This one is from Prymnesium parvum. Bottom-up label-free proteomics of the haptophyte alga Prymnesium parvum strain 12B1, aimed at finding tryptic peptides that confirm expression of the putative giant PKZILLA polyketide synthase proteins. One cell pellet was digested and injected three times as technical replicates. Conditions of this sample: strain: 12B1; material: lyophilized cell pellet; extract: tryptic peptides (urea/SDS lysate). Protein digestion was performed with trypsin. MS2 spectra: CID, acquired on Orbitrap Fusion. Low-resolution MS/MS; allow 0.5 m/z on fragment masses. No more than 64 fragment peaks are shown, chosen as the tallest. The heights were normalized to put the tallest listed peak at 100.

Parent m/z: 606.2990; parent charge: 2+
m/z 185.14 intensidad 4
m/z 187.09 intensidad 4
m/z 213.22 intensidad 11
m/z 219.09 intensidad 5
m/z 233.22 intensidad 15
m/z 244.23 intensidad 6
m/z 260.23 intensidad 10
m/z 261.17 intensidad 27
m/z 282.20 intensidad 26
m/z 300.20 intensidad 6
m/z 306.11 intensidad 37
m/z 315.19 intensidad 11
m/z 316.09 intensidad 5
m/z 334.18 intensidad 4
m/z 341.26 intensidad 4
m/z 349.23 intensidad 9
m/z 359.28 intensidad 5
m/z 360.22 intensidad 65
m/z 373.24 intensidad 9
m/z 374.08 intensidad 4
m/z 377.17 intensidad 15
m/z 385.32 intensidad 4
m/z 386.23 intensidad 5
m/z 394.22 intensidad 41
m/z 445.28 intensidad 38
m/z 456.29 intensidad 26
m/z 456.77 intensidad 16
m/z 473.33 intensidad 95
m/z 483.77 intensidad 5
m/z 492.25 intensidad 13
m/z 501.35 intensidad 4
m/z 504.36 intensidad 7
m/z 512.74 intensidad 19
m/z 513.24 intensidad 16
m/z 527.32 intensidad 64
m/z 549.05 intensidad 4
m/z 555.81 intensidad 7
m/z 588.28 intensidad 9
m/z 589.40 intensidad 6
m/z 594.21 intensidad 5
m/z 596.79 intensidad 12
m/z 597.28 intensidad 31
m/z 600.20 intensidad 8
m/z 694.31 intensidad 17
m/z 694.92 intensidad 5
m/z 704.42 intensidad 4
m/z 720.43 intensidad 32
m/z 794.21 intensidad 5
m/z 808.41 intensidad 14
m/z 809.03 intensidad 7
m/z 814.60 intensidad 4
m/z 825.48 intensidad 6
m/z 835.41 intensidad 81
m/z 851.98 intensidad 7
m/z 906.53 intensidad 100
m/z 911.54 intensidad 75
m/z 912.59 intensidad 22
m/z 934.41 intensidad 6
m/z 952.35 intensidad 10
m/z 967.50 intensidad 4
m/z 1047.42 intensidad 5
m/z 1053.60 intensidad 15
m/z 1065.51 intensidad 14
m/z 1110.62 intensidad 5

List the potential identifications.
TGFADDTMLLK - 0.99

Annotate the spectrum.
y2 260.23
b3 306.11
a4 349.23
b4-H2O 359.28
y3 373.24
b4 377.17
b5 492.25
y4 504.36
y9++ 527.32
y10++ 555.81
y5-NH3 588.28
prec-H2O++ 597.28
y6 720.43
y7 835.41
y8 906.53
b9-H2O 934.41
b9 952.35
b10-H2O 1047.42
y9 1053.60
b10 1065.51
y10 1110.62

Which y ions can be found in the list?
y2, y3, y4, y6, y7, y8, y9 and y10.